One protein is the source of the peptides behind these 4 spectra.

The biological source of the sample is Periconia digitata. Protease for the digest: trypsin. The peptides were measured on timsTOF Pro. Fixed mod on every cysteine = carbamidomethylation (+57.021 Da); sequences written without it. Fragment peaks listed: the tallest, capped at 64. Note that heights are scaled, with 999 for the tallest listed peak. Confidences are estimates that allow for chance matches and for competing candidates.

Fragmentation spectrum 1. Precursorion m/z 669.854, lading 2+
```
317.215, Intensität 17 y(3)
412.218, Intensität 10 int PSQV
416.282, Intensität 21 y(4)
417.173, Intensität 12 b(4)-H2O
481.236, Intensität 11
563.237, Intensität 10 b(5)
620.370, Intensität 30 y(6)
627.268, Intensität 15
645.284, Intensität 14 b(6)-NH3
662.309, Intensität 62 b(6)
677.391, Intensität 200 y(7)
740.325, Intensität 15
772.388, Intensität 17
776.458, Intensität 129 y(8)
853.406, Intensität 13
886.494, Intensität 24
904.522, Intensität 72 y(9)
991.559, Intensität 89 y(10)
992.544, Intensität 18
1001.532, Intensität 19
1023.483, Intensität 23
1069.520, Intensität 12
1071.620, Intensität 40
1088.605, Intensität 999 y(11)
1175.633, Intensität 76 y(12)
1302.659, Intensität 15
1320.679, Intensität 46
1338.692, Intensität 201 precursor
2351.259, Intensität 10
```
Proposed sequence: YSPSQVGGFVLGK
Certainty: 0.99

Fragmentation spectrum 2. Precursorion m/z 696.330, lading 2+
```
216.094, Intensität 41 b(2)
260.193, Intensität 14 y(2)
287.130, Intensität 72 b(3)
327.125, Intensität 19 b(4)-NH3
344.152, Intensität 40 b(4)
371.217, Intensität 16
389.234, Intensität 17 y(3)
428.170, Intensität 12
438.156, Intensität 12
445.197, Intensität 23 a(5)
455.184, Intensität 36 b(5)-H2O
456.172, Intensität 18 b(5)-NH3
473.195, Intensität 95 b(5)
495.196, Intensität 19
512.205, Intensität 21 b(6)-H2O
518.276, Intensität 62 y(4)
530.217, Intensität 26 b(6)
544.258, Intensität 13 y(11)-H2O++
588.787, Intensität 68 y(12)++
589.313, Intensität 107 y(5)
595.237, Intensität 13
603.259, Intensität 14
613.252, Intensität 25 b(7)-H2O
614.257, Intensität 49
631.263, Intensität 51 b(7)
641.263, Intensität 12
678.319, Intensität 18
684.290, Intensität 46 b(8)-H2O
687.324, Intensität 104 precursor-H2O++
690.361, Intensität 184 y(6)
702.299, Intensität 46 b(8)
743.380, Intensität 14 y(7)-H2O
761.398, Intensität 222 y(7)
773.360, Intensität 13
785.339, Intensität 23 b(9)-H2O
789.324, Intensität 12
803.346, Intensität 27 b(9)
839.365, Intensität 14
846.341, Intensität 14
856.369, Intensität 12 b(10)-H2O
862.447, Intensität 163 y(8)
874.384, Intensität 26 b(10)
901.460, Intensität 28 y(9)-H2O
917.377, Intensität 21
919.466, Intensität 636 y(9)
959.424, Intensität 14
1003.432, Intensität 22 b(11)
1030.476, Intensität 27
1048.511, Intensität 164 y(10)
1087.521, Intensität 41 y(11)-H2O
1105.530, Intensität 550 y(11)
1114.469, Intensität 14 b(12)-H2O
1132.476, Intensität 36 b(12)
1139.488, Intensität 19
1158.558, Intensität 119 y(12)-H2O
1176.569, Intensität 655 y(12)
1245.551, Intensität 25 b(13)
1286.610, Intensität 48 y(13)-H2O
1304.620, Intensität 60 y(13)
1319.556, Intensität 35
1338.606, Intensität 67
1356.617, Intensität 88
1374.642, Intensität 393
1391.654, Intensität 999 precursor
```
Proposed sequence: SQAGEGTATAEEIK
Certainty: 0.99

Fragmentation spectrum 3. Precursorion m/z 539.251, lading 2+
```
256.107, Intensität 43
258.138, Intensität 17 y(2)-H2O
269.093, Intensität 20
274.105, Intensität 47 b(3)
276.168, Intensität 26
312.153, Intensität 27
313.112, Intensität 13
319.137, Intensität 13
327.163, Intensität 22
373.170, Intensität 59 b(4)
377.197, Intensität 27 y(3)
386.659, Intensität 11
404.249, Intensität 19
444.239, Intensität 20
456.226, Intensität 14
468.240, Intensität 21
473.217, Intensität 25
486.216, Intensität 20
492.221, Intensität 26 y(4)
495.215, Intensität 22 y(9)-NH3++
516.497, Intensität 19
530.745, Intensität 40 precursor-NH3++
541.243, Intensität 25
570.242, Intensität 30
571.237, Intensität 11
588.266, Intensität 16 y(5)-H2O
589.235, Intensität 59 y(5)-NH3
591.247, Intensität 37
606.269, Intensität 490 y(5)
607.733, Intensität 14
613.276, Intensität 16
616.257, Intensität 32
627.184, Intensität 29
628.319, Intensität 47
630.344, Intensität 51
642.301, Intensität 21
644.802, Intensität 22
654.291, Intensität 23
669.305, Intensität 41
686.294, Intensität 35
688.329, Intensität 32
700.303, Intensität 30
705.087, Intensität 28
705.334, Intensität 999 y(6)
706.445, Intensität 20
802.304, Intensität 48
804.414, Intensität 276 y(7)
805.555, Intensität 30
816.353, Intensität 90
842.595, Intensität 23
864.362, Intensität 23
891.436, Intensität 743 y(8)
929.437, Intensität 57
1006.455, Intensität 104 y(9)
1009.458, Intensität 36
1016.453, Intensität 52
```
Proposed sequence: ADSVVNDTEK
Certainty: 0.99

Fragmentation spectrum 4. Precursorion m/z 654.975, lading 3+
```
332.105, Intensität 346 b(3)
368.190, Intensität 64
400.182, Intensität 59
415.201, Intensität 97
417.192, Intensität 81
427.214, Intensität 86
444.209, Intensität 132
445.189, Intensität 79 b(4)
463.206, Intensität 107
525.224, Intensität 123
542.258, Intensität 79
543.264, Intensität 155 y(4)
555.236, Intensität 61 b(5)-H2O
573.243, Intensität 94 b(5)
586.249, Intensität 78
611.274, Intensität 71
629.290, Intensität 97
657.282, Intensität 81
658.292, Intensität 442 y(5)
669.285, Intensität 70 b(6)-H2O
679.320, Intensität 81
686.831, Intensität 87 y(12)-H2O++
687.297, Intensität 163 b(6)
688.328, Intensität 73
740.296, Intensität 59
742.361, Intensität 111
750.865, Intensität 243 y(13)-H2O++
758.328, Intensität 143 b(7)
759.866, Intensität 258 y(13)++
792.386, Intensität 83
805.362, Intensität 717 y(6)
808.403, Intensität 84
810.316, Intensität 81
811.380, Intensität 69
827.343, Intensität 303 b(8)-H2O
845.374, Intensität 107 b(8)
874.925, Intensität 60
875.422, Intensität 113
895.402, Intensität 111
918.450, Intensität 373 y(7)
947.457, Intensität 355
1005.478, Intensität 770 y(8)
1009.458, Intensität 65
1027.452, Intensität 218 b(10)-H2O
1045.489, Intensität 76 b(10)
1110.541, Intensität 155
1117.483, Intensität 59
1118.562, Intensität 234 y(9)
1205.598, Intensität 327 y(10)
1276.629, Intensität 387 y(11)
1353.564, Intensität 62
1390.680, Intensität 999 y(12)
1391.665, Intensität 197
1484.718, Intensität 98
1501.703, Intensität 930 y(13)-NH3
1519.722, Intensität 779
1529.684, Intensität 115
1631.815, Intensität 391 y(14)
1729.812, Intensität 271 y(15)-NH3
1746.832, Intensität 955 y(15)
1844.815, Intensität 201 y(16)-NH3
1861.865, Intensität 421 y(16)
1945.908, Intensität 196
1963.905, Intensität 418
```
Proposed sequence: TDDLQNASLSLFDQMHK
Certainty: 0.99

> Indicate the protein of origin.
Iron-sulfur cluster biogenesis chaperone, mitochondrial (PDIGIT_LOCUS10318, A0A9W4UK86).

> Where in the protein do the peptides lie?
YSPSQVGGFVLGK (156-168), ADSVVNDTEK (580-589), SQAGEGTATAEEIK (620-633), TDDLQNASLSLFDQMHK (636-652).

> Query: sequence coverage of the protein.
54 of 675 residues covered (8%).